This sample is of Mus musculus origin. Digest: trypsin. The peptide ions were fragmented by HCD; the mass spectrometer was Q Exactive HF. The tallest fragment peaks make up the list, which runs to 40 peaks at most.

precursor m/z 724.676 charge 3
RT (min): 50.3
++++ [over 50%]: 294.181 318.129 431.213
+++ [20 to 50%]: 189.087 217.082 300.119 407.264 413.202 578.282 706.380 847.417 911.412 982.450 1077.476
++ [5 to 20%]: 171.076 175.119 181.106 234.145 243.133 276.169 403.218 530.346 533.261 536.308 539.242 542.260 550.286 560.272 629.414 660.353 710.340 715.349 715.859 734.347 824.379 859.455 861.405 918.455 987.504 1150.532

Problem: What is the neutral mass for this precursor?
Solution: First m/z − 1.00728, then × 3: 2171.006 Da.

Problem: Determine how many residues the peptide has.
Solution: A total of 19 residues.

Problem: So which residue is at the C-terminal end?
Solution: K = lysine.

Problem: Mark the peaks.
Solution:
- 234.145: y2
- 710.340: y6
- 824.379: y7
- 911.412: y8
- 982.450: y9
- 217.082: b2
- 847.417: b7
- 1077.476: b9
- 539.242: b9++
- 918.455: y9-CH4SO
- 189.087: a2

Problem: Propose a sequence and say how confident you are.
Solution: SELKM[Oxidation]EIDDLASNM[Oxidation]ETVSK
Reliability: 0.99